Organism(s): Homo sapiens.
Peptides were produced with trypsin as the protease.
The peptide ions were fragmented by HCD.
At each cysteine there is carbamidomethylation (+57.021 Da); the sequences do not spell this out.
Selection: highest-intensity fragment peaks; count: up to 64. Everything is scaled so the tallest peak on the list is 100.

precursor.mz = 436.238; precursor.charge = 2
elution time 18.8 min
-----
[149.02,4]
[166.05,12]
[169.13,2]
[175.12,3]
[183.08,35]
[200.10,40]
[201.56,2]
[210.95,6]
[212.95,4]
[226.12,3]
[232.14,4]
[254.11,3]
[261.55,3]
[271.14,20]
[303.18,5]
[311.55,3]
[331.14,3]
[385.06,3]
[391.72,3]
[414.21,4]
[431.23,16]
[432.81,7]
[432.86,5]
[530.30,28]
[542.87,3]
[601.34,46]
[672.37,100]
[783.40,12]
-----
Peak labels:
672.37 → y7+
601.34 → y6+
200.10 → b2+
183.08 → b2-NH3+
530.30 → y5+
271.14 → b3+
431.23 → y4+
783.40 → y8-NH3+
303.18 → y3+
414.21 → y4-NH3+
232.14 → y2+
254.11 → b3-NH3+
175.12 → y1+
Interpretation: AQAAVQAGR
Est. probability: 99%
Modifications: none
Calculated monoisotopic mass: 870.4672 Da
Intensity explained: 84%
Backbone bonds with an ion: 7 of 8
Taxon: Homo sapiens
Precursor neutral mass: 870.461 Da
Order not fixed by the main ion series: A1-Q2